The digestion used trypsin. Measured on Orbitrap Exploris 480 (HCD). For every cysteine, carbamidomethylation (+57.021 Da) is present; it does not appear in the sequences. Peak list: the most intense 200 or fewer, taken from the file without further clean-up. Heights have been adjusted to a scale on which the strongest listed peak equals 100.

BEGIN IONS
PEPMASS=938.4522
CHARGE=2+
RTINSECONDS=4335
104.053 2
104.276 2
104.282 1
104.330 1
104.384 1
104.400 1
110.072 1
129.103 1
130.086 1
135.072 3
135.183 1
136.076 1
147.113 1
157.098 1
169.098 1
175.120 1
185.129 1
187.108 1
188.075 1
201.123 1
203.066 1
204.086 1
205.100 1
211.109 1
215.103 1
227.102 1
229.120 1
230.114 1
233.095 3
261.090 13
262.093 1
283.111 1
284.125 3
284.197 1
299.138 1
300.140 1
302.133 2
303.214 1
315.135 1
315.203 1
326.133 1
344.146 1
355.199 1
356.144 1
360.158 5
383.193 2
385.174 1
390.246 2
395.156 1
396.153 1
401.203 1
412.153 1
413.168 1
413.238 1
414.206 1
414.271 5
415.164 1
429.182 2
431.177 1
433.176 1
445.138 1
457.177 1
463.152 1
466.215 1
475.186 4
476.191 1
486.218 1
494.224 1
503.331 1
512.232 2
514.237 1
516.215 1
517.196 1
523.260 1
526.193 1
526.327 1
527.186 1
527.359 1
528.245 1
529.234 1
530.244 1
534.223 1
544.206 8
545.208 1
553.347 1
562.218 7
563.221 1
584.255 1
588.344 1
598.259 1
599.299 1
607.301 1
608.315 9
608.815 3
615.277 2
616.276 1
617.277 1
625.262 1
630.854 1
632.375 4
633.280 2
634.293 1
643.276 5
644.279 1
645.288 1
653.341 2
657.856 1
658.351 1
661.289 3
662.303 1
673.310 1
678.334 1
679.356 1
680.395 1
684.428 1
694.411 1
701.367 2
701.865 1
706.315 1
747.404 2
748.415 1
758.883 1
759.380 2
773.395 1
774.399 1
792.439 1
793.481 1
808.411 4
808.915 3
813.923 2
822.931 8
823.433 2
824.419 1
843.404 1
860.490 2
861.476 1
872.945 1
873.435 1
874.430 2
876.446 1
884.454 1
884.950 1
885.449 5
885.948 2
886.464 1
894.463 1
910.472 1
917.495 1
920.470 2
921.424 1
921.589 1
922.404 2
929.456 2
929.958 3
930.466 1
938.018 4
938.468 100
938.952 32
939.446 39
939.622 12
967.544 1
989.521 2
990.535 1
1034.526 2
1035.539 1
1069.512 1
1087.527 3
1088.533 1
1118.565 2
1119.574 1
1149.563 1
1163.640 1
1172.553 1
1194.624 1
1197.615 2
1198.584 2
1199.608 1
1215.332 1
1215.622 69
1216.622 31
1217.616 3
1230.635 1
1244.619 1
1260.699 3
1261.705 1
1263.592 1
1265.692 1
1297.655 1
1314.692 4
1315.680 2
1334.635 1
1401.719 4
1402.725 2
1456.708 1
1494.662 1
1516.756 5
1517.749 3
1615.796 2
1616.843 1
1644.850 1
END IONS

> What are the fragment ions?
imm. M 104.053 | y1-H2O 129.103 | y1-NH3 130.086 | y1 147.113 | internal SV-H2O 169.098 | internal SV 187.108 | internal IS 201.123 | internal DS 203.066 | internal EV-H2O 211.109 | internal VD 215.103 | internal PE 227.102 | internal EV 229.120 | a2 233.095 | b2 261.090 | b2 13C 262.093 | internal VDS-H2O 284.125 | internal VDS 302.133 | y2 303.214 | internal EVD-H2O 326.133 | internal EVD 344.146 | internal PEE 356.144 | b3 360.158 | y3 390.246 | internal VDSV 401.203 | internal EVDS 431.177 | b4-H2O 457.177 | b4 475.186 | b4 13C 476.191 | y4 503.331 | a5 534.223 | b5-H2O 544.206 | b5-H2O 13C 545.208 | b5 562.218 | b5 13C 563.221 | internal PEELD 584.255 | y10++ 608.315 | y10++ 13C 608.815 | y5 632.375 | b6-H2O 643.276 | b6-H2O 13C 644.279 | b6-H2O 13C2 645.288 | y11++ 657.856 | b6 661.289 | y12++ 701.367 | y12++ 13C 701.865 | y6 747.404 | y6 13C 748.415 | y13++ 758.883 | y13++ 13C 759.380 | y14++ 808.411 | y14++ 13C 808.915 | y7 860.490 | y15++ 872.945 | prec-H2O++ 929.456 | prec-H2O++ 13C 929.958 | prec-H2O++ 13C2 930.466 | y8 989.521 | y9 1118.565 | y9 13C 1119.574 | y10-H2O 1197.615 | y10-NH3 1198.584 | y10 1215.622 | y10 13C 1216.622 | y10 13C2 1217.616 | y11-NH3 1297.655 | y11 1314.692 | y12 1401.719 | y12 13C 1402.725 | y13 1516.756 | y13 13C 1517.749 | y14 1615.796

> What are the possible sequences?
  MEVDSVPEELDEISRK: firm
Probably mixed in: TMPEGTPFVTLDGVERK (2+, m/z 938.98): b5 516.215 | y5 588.344 | y10 1163.640 | y11 1260.699